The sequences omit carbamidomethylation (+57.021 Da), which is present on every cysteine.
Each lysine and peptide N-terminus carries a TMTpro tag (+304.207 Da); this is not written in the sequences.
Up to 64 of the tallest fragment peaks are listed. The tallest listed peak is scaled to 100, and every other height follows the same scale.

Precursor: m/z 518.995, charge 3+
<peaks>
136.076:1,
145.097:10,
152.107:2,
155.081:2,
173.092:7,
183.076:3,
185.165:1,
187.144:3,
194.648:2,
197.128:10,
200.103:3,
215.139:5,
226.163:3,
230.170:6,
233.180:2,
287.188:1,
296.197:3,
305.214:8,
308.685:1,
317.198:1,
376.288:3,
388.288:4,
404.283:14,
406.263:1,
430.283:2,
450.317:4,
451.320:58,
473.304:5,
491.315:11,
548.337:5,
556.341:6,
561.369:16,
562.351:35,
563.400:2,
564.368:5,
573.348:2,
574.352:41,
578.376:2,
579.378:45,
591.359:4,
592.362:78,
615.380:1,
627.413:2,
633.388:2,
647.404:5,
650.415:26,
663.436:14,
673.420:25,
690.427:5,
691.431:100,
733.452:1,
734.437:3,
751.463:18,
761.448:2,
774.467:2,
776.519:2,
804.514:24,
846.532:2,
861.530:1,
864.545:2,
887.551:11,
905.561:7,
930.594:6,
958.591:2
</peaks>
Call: VSTVLTAQK, probability 99%
Calculated monoisotopic mass: 1553.9638 Da
Share of listed intensity explained: 88%
Bond coverage: 8 of 8
Marked peaks: 451.320 [y1], 226.163 [y1^2], 579.378 [y2], 650.415 [y3], 751.463 [y4], 864.545 [y5], 404.283 [b1], 491.315 [b2], 592.362 [b3], 691.431 [b4], 804.514 [b5], 905.561 [b6], 561.369 [y2-H2O], 562.351 [y2-NH3], 633.388 [y3-NH3], 317.198 [y3-NH3^2], 733.452 [y4-H2O], 734.437 [y4-NH3], 846.532 [y5-H2O], 473.304 [b2-H2O], 574.352 [b3-H2O], 673.420 [b4-H2O], 887.551 [b6-H2O], 958.591 [b7-H2O], 376.288 [a1], 564.368 [a3], 663.436 [a4], 776.519 [a5], 145.097 [internal TA-CO], 155.081 [internal TA-H2O], 173.092 [internal TA], 187.144 [internal LT-CO], 197.128 [internal LT-H2O], 200.103 [internal AQ], 215.139 [internal LT], 305.214 [intact tag]

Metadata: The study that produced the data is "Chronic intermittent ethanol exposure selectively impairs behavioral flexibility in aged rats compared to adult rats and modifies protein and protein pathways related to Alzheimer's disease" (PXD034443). The origin of the sample is Rattus norvegicus. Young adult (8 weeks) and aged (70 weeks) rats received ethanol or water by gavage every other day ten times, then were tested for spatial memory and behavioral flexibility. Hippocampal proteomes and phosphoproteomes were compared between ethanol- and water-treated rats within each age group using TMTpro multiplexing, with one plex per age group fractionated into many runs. Experimental condition: material: hippocampus; time: young adult (8 weeks old at start); tmt mix: ethanol gavage and water gavage rats; fraction: 16. The proteins underwent trypsin digestion. Recorded on Q Exactive HF.